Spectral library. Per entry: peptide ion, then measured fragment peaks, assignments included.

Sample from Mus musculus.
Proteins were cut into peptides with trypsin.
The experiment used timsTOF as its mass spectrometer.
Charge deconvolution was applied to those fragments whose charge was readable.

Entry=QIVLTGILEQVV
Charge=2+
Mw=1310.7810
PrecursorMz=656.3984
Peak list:
183.113=0.11
185.128=0.06
185.164=0.15 <IV-CO internal>
187.108=0.08
187.144=0.13 <LT-CO internal>
197.128=0.17 <LT-H2O internal>
199.181=0.24 <IL-CO internal>
200.139=0.28 <QV-CO internal>
201.124=0.20
211.109=0.06
211.144=0.06
212.104=0.06
213.159=0.15 <IV internal>
214.155=0.24 <a2>
215.139=0.27 <LT internal>
217.155=0.37 <y2>
227.176=0.14 <IL internal>
228.134=0.24 <QV internal>
229.118=0.10
229.155=0.24
233.165=0.11
235.108=0.21
240.098=0.41 <EQ-H2O internal>
242.150=0.32 <b2>
243.134=0.49 <LE internal>
244.165=0.14
249.122=0.08
258.108=0.39 <EQ internal>
279.169=0.13
296.197=0.07
300.155=0.06
301.152=0.09
312.155=0.05
324.189=0.17 <b3-NH3>
327.202=0.10 <y3-H2O>
341.220=0.18 <b3>
371.192=0.39 <LEQ internal>
383.193=0.08
385.246=0.07 <LTGI internal>
538.322=0.14 <b5-NH3>
577.333=0.08
594.361=0.12 <b6-H2O>
595.345=0.06 <b6-NH3>
612.373=0.29 <b6>
640.372=0.06
642.364=0.13
697.463=0.06 <a7>
703.384=0.18
705.389=0.15
707.448=0.22 <b7-H2O>
708.436=0.15 <b7-NH3>
725.457=1.00 <b7>
755.430=0.07
802.456=0.23
820.526=0.16 <b8-H2O>
838.544=0.67 <b8>
849.479=0.09
854.495=0.12
921.439=0.14
967.585=0.49 <b9>
1077.631=0.14 <b10-H2O>
1095.646=0.11 <b10>
1310.523=0.09
1667.842=0.07
END
Confidence: firm, 99%